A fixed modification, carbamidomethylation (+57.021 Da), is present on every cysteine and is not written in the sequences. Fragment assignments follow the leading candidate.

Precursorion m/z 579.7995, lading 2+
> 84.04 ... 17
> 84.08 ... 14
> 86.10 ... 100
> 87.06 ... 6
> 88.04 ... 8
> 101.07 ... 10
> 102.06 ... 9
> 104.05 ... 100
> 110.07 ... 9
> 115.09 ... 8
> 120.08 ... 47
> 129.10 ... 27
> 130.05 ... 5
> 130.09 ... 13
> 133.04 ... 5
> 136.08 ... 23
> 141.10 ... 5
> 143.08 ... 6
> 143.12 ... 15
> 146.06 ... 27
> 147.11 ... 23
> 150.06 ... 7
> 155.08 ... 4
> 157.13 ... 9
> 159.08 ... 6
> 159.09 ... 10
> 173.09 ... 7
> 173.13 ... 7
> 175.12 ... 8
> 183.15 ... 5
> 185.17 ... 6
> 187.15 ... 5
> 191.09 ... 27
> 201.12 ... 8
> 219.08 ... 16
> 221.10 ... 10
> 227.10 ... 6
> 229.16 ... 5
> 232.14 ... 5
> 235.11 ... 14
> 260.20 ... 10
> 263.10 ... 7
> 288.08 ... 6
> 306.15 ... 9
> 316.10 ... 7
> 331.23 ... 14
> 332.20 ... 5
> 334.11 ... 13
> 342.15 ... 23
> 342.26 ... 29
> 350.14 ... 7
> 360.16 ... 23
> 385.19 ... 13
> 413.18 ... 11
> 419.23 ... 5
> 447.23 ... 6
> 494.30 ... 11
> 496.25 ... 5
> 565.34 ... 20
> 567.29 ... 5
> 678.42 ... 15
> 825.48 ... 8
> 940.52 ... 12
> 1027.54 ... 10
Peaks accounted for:
y1 147.11
y2 260.20
y3 331.23
y4 494.30
y5 565.34
y6 678.42
y7 825.48
y8 940.52
y9 1027.54
b2 219.08
b3 334.11
y1-H2O 129.10
y1-NH3 130.09
b3-H2O 316.10
a2 191.09
internal AY 235.11
internal DF 263.10
internal AYA 306.15
internal FLA 332.20
internal SDF 350.14
internal LAYA 419.23
internal DFLA 447.23
imm K-NH3 84.08
imm L/I 86.10
imm D 88.04
imm M 104.05
imm F 120.08
imm Y 136.08
Putative peptide: MSDFLAYALK
Estimated probability: 99%
Competing matches: none in contention
Molecular formula: C54H83N11O15S | Theoretical neutral mass: 1157.5791 Da | Precursor mass error: +4.6 ppm | Share of listed intensity explained: 62% | Cleavages seen: 9 of 9 | Neutral mass: 1157.584 Da | Order not shown by the fragments: none

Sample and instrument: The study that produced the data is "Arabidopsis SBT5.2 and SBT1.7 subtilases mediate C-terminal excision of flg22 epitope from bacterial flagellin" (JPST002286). Recorded for this sample: organism: Arabidopsis thaliana; strain: Columbia; material: submerged culture medium; genotype: wild type; medium: B5 liquid medium with 1% sucrose; extract: Lys-C/trypsin digest. Cleaved with trypsin. Instrument used: Q Exactive. Fragmentation used: HCD.